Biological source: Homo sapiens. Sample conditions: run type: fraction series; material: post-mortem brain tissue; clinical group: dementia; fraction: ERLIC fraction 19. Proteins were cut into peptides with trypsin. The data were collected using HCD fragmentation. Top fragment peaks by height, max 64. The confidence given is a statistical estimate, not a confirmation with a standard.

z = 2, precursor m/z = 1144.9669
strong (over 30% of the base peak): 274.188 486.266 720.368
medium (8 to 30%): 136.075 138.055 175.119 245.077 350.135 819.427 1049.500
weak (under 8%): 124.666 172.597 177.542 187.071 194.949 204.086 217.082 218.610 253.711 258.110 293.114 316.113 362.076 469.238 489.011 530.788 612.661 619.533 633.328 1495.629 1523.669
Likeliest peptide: DQ(+0.98)AGEYEC(+57.02)SAENDVSFPDVR, good, 90%
Molecular formula: C94H137N25O40S
Precursor mass error: +0.7 ppm
Intensity explained: 76%
Protein: Neuronal growth regulator 1 (NEGR1, Q7Z3B1)
Residues: 196-215
Species: Homo sapiens
Residues whose order the peaks leave open: D1-Q2, G4-E7, C8-D13, P17-D18
Labelled peaks: 136.075: imm Y; 175.119: y1; 187.071: internal-GE; 217.082: a2; 245.077: b2; 258.110: internal-Q(+0.98)AG; 274.188: y2; 293.114: internal-EY; 316.113: b3; 350.135: internal-GEY; 469.238: y4-NH3; 486.266: y4; 633.328: y5; 720.368: y6; 819.427: y7; 1495.629: y13